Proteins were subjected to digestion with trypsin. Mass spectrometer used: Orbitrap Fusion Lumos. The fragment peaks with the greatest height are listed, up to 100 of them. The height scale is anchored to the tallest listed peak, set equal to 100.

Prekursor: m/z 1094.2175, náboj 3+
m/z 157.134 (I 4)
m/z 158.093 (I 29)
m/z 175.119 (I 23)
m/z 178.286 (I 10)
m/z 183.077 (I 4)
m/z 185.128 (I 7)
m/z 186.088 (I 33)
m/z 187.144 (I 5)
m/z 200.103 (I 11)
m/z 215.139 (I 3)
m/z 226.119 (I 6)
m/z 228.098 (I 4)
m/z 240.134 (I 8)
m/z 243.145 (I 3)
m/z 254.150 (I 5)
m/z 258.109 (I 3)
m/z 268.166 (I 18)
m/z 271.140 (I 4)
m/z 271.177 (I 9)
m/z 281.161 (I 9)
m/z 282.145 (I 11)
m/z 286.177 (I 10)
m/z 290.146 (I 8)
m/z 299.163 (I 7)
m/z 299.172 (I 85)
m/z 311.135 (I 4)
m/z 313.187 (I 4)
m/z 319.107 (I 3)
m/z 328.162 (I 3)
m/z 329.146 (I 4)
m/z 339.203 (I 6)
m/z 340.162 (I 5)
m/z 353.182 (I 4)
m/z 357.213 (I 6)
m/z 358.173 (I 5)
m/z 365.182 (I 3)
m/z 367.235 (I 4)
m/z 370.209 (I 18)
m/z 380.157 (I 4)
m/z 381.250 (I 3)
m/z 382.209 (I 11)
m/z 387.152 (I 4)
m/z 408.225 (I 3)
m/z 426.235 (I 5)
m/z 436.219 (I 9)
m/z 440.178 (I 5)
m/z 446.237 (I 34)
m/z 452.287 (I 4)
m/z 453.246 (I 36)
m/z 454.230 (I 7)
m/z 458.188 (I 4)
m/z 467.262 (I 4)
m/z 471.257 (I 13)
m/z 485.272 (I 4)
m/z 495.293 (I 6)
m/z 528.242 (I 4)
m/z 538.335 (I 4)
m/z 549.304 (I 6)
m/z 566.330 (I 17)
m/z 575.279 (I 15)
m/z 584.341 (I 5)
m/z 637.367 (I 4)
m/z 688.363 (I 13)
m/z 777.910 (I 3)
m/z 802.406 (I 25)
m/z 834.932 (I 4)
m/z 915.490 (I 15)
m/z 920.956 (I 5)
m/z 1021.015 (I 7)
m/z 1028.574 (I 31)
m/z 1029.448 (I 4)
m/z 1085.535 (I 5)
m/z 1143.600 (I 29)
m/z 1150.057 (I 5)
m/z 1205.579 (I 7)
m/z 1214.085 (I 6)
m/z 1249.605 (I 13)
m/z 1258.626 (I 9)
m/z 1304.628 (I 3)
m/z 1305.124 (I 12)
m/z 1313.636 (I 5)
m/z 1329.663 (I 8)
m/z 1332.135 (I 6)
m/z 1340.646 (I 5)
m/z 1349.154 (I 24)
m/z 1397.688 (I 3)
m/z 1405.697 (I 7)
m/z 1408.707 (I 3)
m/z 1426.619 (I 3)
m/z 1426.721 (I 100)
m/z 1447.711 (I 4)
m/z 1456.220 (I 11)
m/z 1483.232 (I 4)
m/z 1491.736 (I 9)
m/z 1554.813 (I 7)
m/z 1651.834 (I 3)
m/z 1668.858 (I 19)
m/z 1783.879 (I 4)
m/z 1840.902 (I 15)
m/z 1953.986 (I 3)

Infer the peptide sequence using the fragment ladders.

The 3+ precursor at m/z 1094.2175 corresponds to a neutral mass of 3279.631 Da.

From the C-terminus, the y series, with water plus one proton (19.018) as its origin:
y1 175.119: +156.101 = R
y2 290.146: +115.027 = D
y ion 446.237: +156.091 = a gap that may be R, or G + V (this step gives no order)
y ion 575.279: +129.042 = E
y ion 688.363: +113.084 = L/I
y ion 802.406: +114.043 = N
y ion 915.490: +113.084 = L/I
y ion 1028.574: +113.084 = L/I
y ion 1143.600: +115.026 = D
y ion 1258.626: +115.026 = D
y ion 1329.663: +71.037 = A
y ion 1426.721: +97.058 = P
y ion 1554.813: +128.092 = K
y ion 1668.858: +114.045 = N
y ion 1783.879: +115.021 = D
y ion 1840.902: +57.023 = G
y ion 1953.986: +113.084 = L/I
Last y -> MH+ (whole peptide): 1326.65 = residues left unassigned

b fragments, read from the N-terminus, starting with one proton (1.007):
b2 186.088: +185.081 = a gap that may be A + N, or G + Q (this step gives no order)
b3 299.172: +113.084 = L/I
b4 370.209: +71.037 = A
b5 471.257: +101.048 = T
b6 584.341: +113.084 = L/I

Across the two ladders, b 584.341 to the complement of y 1953.986: 743.32 = residues left unassigned

Putting the steps together: [185.081 Da]LATL[743.32 Da]LGDNKPADDLLNLE[156.091 Da]DR. This is not a full sequence. L = Leu or Ile.

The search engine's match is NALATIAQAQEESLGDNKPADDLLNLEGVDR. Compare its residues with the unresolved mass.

185.081 = NA (calculated 185.080)
743.32 = AQAQEES (calculated 743.309)
156.091 = GV (calculated 156.090)
Peptide mass: 3279.622 Da (calculated).

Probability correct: 99%
Matched peaks:
m/z 157.13: internal AL-CO
m/z 158.09: a2+
m/z 175.12: y1+
m/z 185.13: internal AL
m/z 186.09: b2+
m/z 187.14: internal TI-CO
m/z 200.10: internal AQ
m/z 215.14: internal TI
m/z 243.15: internal NK
m/z 258.11: internal QE
m/z 268.17: internal LAT-H2O
m/z 271.14: internal AQA
m/z 271.18: a3+
m/z 281.16: b3-H2O+
m/z 282.15: b3-NH3+
m/z 286.18: internal LAT
m/z 290.15: y2+
m/z 299.17: b3+
m/z 311.14: internal AQE-H2O
m/z 313.19: internal IAQ
m/z 328.16: internal QAQ
m/z 329.15: internal AQE
m/z 353.18: b4-NH3+
m/z 357.21: internal ALAT
m/z 358.17: internal DNK
m/z 370.21: b4+
m/z 387.15: internal QEE
m/z 446.24: y4+
m/z 453.25: b5-H2O+
m/z 454.23: b5-NH3+
m/z 458.19: internal AQEE
m/z 471.26: b5+
m/z 566.33: b6-H2O+
m/z 575.28: y5+
m/z 584.34: b6+
m/z 637.37: b7-H2O+
m/z 688.36: y6+
m/z 777.91: y14++
m/z 802.41: y7+
m/z 834.93: y15++
m/z 915.49: y8+
m/z 920.96: y17++
m/z 1021.02: y19++
m/z 1028.57: y9+
m/z 1085.54: y20++
m/z 1143.60: y10+
m/z 1150.06: y21++
m/z 1205.58: y22-NH3++
m/z 1214.09: y22++
m/z 1249.61: y23++
m/z 1258.63: y11+
m/z 1304.63: y24-H2O++
m/z 1305.12: y24-NH3++
m/z 1313.64: y24++
m/z 1329.66: y12+
m/z 1340.65: y25-NH3++
m/z 1349.15: y25++
m/z 1405.70: y26++
m/z 1408.71: y13-H2O+
m/z 1426.72: y13+
m/z 1447.71: y27-NH3++
m/z 1456.22: y27++
m/z 1483.23: y28-NH3++
m/z 1491.74: y28++
m/z 1554.81: y14+
m/z 1651.83: y15-NH3+
m/z 1668.86: y15+
m/z 1783.88: y16+
m/z 1840.90: y17+
m/z 1953.99: y18+